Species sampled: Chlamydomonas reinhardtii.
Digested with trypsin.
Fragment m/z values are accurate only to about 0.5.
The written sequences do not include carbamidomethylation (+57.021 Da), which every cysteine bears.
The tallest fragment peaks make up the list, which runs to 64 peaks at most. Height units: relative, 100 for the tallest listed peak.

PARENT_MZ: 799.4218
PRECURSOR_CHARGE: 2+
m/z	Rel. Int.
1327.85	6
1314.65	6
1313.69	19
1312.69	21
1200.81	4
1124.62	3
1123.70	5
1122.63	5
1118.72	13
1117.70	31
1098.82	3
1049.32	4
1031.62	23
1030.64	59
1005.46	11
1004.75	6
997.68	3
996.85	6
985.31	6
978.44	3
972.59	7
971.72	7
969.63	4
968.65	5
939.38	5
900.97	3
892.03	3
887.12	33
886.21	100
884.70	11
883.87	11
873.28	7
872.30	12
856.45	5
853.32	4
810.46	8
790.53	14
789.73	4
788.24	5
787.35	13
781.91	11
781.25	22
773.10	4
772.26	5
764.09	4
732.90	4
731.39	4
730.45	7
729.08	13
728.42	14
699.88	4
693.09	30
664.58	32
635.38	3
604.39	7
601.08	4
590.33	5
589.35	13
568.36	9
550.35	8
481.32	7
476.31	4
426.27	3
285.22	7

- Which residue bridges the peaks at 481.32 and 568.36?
  Spacing 87.04 -> serine (S), residue mass 87.03.

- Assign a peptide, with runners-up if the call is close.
  AAAGPISPETVQGLMR (near certain, 99%)

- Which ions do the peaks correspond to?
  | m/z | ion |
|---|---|
| 476.31 | y4 |
| 481.32 | b6 |
| 550.35 | b7-H2O |
| 568.36 | b7 |
| 604.39 | y5 |
| 664.58 | y12^2 |
| 693.09 | y13^2 |
| 728.42 | y14^2 |
| 764.09 | y15^2 |
| 787.35 | y7-NH3 |
| 788.24 | y7-NH3 isotope |
| 790.53 | p-H2O^2 |
| 1030.64 | y9 |
| 1031.62 | y9 isotope |
| 1117.70 | y10 |
| 1118.72 | y10 isotope |
| 1122.63 | b12 |
| 1327.85 | y12 |

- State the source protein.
  Clathrin adaptor alpha/beta/gamma-adaptin appendage Ig-like subdomain domain-containing protein (CHLRE_12g488850v5, A0A2K3D282), residues 1067 to 1082.

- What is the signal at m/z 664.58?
  m/z 664.58 is assigned as y12^2, that is, the last 12 residues (PISPETVQGLMR), charge 2+.